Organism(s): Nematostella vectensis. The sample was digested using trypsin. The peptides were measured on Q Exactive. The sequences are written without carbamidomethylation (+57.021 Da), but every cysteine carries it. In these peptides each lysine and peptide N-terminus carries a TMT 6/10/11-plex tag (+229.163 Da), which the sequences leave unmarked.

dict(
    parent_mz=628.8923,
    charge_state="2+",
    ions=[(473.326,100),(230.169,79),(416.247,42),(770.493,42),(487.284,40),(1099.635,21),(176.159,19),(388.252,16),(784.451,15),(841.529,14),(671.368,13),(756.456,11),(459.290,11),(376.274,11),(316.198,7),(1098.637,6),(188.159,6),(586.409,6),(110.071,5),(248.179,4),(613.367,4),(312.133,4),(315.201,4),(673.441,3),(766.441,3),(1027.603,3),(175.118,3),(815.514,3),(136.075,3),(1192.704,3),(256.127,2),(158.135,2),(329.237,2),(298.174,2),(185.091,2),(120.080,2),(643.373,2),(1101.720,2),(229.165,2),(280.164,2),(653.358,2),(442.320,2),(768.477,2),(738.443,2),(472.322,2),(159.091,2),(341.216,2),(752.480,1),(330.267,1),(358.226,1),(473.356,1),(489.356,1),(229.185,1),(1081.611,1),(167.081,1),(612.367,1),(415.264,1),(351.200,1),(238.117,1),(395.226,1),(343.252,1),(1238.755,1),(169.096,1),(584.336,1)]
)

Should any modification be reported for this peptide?
None.

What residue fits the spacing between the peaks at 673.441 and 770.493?
Gap: 97.052 | Match: proline (P) | Residue mass: 97.053

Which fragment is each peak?
Imm-W = 159.091, internal PS-H2O = 167.081, internal AP = 169.096, internal PS = 185.091, tag ion = 230.169, internal APS-H2O = 238.117, internal APS = 256.127, internal PSI-H2O = 280.164, internal PSI = 298.174, y1 = 376.274, a1 = 388.252, internal PSIP = 395.226, b1 = 416.247, a2 = 459.290, y2 = 473.326, b2 = 487.284, b3 = 584.336, y3 = 586.409, a4 = 643.373, b4-H2O = 653.358, b4 = 671.368, y4 = 673.441, y5-H2O = 752.480, a5 = 756.456, b5-H2O = 766.441, y5 = 770.493, b5 = 784.451, y6 = 841.529

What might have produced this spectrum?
{"WAPSIPK": "almost certain"}

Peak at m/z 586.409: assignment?
Identity of m/z 586.409: y3 - the last 3 residues (IPK), charge 1+.

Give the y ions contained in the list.
y1, y2, y3, y4, y5 and y6.